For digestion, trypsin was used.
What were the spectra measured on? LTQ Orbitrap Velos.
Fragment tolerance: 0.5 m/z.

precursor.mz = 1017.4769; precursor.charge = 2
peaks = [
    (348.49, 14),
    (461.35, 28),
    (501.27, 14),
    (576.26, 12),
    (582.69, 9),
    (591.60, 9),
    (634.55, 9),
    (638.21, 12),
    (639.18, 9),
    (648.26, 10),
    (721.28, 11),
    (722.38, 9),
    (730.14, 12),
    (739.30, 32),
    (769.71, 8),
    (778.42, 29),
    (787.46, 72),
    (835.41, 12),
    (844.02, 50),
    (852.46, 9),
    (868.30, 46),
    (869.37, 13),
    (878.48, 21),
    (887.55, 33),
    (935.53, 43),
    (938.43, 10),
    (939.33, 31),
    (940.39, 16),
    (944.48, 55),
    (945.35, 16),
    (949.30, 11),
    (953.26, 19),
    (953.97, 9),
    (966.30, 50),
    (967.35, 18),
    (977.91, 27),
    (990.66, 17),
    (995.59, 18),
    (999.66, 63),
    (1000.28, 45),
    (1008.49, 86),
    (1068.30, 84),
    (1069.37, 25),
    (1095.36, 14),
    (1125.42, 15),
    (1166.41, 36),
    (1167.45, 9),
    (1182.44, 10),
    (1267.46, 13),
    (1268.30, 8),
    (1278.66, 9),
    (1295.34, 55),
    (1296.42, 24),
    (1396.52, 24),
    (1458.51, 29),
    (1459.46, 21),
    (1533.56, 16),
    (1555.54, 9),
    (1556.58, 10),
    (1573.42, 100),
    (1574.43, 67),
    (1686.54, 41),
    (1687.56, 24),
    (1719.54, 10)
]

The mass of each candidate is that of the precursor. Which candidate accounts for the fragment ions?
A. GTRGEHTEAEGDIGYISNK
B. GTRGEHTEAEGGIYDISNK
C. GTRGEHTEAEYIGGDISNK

Which one? B, GTRGEHTEAEGGIYDISNK.

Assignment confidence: near certain
What each peak is:
- y4 or b9-H2O 2+, 461.35
- b5, 501.27
- y5, 576.26
- b12 2+, 591.60
- b6, 638.21
- y12 2+ or b13 2+, 648.26
- b7-H2O or y6-H2O, 721.28
- y6 or b7, 739.30
- b15 2+, 787.46
- b16 2+, 844.02
- y7, 852.46
- b8, 868.30
- b8 M+1, 869.37
- b17 2+, 887.55
- y17 2+, 938.43
- b9, 939.33
- b9 M+1, 940.39
- b18 2+, 944.48
- y9-NH3, 949.30
- y9, 966.30
- y9 M+1, 967.35
- precursor-H2O 2+, 1008.49
- b10, 1068.30
- b10 M+1, 1069.37
- y10, 1095.36
- b11, 1125.42
- y11, 1166.41
- y11 M+1, 1167.45
- b12, 1182.44
- a13, 1267.46
- y12, 1295.34
- y12 M+1, 1296.42
- y13, 1396.52
- b14, 1458.51
- b14 M+1, 1459.46
- y14, 1533.56
- b15-H2O, 1555.54
- b15-NH3, 1556.58
- b15, 1573.42
- b15 M+1, 1574.43
- b16, 1686.54
- b16 M+1, 1687.56
- y16, 1719.54